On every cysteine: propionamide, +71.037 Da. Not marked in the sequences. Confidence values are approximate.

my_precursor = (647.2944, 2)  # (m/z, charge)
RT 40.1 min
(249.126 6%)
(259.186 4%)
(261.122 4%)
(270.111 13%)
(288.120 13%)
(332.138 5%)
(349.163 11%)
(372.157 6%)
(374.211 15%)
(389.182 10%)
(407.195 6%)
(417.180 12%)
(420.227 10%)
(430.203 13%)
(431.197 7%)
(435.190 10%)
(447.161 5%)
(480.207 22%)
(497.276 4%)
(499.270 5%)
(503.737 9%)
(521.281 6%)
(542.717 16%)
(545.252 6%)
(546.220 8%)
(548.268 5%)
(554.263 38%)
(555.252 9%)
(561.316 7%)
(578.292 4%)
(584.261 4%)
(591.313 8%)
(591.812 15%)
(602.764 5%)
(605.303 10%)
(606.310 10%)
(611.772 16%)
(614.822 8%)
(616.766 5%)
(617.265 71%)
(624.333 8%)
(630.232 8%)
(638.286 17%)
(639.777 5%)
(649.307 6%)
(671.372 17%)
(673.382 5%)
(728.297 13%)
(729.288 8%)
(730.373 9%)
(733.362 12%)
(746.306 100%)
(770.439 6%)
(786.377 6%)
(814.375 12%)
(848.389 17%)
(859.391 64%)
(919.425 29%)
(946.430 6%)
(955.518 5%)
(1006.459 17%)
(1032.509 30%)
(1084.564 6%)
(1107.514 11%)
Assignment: ADTFLEHMCR
Assignment confidence: 99%
Chemical formula: C54H84N16O17S2
Precursor mass error: +7.8 ppm
Cleavages seen: 8 of 9
From protein: Pyruvate kinase PKM (PKM, P14618)
Protein's organism: Homo sapiens
Specificity: one end was not made by the enzyme
Fragment assignments:
m/z 249.13: int(TF)
m/z 270.11: b3-H2O
m/z 288.12: b3
m/z 332.14: y2-NH3
m/z 349.16: y2
m/z 407.20: a4
m/z 417.18: b4-H2O
m/z 430.20: y6++
m/z 435.19: b4
m/z 480.21: y3
m/z 503.74: y7++
m/z 545.25: y8-H2O++
m/z 548.27: b5
m/z 554.26: y8++
m/z 602.76: y9-H2O++
m/z 611.77: y9++
m/z 617.27: y4
m/z 638.29: precursor-H2O++
m/z 728.30: y5-H2O
m/z 729.29: y5-NH3
m/z 746.31: y5
m/z 786.38: a7
m/z 814.38: b7
m/z 859.39: y6
m/z 1006.46: y7
m/z 1107.51: y8

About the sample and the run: Sample organism: Homo sapiens. Recorded for this sample: material: cerebral cortex; clinical group: chronic traumatic encephalopathy; extract: sarkosyl-insoluble fraction. Peptides were generated by digestion with trypsin. The mass spectrometer was timsTOF Pro.